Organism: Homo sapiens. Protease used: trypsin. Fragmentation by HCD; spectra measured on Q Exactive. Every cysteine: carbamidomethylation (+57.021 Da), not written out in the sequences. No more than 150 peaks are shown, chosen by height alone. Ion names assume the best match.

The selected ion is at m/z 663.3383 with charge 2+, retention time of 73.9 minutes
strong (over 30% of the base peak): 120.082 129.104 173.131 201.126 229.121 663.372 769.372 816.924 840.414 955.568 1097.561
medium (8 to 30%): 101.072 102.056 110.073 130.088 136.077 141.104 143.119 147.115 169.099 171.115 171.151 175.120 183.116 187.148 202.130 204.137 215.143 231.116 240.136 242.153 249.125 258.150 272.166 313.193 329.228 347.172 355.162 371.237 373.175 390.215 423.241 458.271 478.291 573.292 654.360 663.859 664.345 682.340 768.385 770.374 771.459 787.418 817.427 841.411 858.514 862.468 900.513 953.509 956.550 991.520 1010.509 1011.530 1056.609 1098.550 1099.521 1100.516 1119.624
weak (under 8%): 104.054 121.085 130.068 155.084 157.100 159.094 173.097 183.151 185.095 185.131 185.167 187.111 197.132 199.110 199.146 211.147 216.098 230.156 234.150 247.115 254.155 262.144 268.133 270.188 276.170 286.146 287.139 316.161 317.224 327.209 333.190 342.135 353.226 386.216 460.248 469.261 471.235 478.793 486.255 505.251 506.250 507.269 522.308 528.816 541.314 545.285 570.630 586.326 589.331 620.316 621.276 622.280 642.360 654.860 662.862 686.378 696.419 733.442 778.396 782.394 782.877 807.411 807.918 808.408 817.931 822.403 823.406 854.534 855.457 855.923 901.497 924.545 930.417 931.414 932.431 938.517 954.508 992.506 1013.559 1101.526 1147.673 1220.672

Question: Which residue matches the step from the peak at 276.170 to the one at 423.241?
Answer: Spacing 147.071 -> phenylalanine (F), residue mass 147.068.

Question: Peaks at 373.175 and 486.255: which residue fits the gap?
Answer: Observed difference: 113.080. Matching residue: leucine or isoleucine (L/I). Residue mass: 113.084.

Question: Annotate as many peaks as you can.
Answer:
175.120  y1
276.170  y2
423.241  y3
522.308  y4
682.340  y5
769.372  y6
840.414  y7
953.509  y8
1010.509  y9
1097.561  y10
229.121  b2
373.175  b4
486.255  b5
822.403  y7-H2O
992.506  y9-H2O
355.162  b4-H2O
201.126  a2
240.136  internal ISG-H2O
242.153  internal GIA
258.150  internal ISG
120.082  imm. F
121.085  imm. F isotope
202.130  a2 isotope
770.374  y6 isotope
823.406  y7-H2O isotope
841.411  y7 isotope
954.508  y8 isotope

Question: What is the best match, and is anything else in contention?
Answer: DISGIASCVFTR
Assignment confidence: very high, 99%

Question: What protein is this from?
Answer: Lethal(2) giant larvae protein homolog 1 (LLGL1, Q15334), residues 908 to 919.

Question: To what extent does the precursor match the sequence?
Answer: The m/z calculates to 663.3295, so the error is +13.2 ppm.